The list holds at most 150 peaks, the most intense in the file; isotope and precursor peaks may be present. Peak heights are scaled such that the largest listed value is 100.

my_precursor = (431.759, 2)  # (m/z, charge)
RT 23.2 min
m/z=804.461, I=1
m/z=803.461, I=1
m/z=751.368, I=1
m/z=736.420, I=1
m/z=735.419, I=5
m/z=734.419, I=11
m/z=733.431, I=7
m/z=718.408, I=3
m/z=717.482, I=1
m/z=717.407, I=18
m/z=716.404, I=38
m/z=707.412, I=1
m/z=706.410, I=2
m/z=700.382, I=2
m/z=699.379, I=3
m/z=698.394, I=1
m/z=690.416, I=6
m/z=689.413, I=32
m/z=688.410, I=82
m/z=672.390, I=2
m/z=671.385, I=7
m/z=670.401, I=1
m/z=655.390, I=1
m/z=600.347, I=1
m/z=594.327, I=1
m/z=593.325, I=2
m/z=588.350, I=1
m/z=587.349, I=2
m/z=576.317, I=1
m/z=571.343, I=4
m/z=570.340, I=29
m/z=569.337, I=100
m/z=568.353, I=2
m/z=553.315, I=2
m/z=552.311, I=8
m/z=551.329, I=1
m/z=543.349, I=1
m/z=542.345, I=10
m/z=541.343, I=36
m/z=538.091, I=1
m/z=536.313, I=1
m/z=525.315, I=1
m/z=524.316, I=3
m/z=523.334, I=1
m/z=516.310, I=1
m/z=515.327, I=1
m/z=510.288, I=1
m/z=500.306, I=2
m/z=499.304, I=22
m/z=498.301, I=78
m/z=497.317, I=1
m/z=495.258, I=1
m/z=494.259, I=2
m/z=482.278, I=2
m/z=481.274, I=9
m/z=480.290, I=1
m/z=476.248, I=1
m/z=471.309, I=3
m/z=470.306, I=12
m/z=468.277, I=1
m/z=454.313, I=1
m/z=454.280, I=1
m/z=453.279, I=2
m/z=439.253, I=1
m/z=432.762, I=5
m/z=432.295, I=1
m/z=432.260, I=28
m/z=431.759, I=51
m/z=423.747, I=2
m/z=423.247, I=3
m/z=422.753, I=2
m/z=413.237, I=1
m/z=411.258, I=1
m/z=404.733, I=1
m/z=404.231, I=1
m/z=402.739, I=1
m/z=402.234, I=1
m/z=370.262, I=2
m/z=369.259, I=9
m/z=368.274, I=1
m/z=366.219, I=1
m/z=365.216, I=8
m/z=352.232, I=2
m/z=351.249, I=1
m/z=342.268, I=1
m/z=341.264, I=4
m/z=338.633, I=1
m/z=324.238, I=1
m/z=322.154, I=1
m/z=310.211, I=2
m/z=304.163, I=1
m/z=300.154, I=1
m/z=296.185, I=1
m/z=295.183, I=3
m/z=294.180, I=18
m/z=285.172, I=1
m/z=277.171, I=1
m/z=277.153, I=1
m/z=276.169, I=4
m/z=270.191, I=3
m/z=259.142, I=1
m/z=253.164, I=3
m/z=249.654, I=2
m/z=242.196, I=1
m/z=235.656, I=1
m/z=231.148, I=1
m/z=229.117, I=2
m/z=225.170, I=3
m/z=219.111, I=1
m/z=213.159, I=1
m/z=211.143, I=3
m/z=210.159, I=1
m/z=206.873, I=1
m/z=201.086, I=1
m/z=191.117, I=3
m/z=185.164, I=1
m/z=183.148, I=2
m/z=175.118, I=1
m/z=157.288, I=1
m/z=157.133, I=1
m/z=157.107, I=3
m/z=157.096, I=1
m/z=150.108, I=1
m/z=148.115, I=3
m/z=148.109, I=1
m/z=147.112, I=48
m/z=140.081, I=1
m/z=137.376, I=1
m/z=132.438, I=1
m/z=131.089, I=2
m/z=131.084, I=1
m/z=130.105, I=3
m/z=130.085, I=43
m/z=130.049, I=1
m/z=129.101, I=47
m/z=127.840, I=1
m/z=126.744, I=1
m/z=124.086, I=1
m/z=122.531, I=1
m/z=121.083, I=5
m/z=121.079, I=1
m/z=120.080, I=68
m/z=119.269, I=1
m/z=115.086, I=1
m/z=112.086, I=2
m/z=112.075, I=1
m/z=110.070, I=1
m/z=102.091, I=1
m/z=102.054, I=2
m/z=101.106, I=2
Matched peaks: 147.112 (y1 +K); 294.180 (y2 +F); 365.216 (y3 +A); 494.259 (y4 +E); 593.325 (y5 +V); 706.410 (y6 +L); 270.191 (b2 +RL); 369.259 (b3 +V); 498.301 (b4 +E); 249.654 (b4++); 569.337 (b5 +A); 285.172 (b5++); 716.404 (b6 +F); 129.101 (y1-H2O); 130.085 (y1-NH3); 277.153 (y2-NH3); 476.248 (y4-H2O); 253.164 (b2-NH3); 351.249 (b3-H2O); 352.232 (b3-NH3); 480.290 (b4-H2O); 481.274 (b4-NH3); 551.329 (b5-H2O); 552.311 (b5-NH3); 276.169 (b5-H2O++); 698.394 (b6-H2O); 699.379 (b6-NH3); 242.196 (a2); 341.264 (a3); 470.306 (a4); 541.343 (a5); 688.410 (a6); 422.753 (p-H2O++); 423.247 (p-NH3++); 431.759 (p++); 185.164 (int(LV-CO)); 191.117 (int(AF-CO)); 201.086 (int(EA)); 213.159 (int(LV)); 219.111 (int(AF)); 229.117 (int(VE)); 300.154 (int(VEA)); 413.237 (int(LVEA)); 101.106 (imm. K); 102.054 (imm. E); 112.086 (imm. R-NH3); 120.080 (imm. F); 121.083 (imm. F M+1); 130.105 (y1-H2O M+1); 131.089 (y1-NH3 M+1); 148.115 (y1 M+1); 295.183 (y2 M+1); 296.185 (y2 M+2); 342.268 (a3 M+1); 366.219 (y3 M+1); 370.262 (b3 M+1); 423.747 (p-NH3++ M+1); 432.260 (p++ M+1); 432.762 (p++ M+2); 471.309 (a4 M+1); 482.278 (b4-NH3 M+1); 495.258 (y4 M+1); 499.304 (b4 M+1); 500.306 (b4 M+2); 542.345 (a5 M+1); 543.349 (a5 M+2); 553.315 (b5-NH3 M+1); 570.340 (b5 M+1); 571.343 (b5 M+2); 594.327 (y5 M+1); 689.413 (a6 M+1); 690.416 (a6 M+2); 700.382 (b6-NH3 M+1); 707.412 (y6 M+1); 717.407 (b6 M+1); 718.408 (b6 M+2)
Possible sequences:
* RLVEAFK: very strong
Chemical formula: C40H67N11O10 | Bond coverage: 6 of 6 | Protein match: Aconitase (Fjoh_1951, A5FII7) | Taxon: Flavobacterium johnsoniae | Termini: one end was not made by the enzyme

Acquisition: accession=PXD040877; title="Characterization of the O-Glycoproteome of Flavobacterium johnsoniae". Material from Flavobacterium johnsoniae UW101 was analysed. Sample conditions: strain: UW101; material: soluble fraction; extract: SDS-PAGE gel bands, trypsin digest. The enzyme used for digestion was trypsin. Measured on Orbitrap Fusion Lumos.